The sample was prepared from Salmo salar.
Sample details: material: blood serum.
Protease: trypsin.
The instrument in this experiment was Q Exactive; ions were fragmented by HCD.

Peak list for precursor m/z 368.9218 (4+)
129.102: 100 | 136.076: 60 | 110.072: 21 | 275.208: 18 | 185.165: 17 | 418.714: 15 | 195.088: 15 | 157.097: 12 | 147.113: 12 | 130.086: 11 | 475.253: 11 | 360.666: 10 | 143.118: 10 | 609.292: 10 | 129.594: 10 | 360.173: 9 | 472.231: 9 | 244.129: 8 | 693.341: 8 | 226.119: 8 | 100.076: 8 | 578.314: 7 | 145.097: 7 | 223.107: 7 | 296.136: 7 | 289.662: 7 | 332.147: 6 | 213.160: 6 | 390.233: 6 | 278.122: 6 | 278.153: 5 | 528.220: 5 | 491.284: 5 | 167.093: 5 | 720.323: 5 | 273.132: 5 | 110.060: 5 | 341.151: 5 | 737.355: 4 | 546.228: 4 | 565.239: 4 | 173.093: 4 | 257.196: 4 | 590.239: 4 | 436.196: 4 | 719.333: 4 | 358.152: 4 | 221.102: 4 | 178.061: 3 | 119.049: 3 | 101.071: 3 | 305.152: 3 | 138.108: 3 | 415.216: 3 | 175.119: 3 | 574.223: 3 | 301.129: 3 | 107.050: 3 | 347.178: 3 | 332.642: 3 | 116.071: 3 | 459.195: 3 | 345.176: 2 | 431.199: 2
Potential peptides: {"ATGHYSYDSTDKK": "secure, 99%"}
Mods: none; Chemical formula: C63H93N17O24; Calculated monoisotopic mass: 1471.6579 Da; Explained intensity: 54%; Neutral mass: 1471.658 Da; Order taken from the database: A1-T2, G3-Y5, S6-Y7
Peak assignments: 147.113 y1; 275.208 y2; 138.108 y2(2+); 390.233 y3; 491.284 y4; 578.314 y5; 289.662 y5(2+); 693.341 y6; 347.178 y6(2+); 472.231 y8(2+); 173.093 b2; 129.102 y1-H2O; 130.086 y1-NH3; 257.196 y2-H2O; 129.594 y2-NH3(2+); 145.097 a2; 296.136 int TGH; 345.176 int TDK; 358.152 int GHY; 110.072 immonium H; 136.076 immonium Y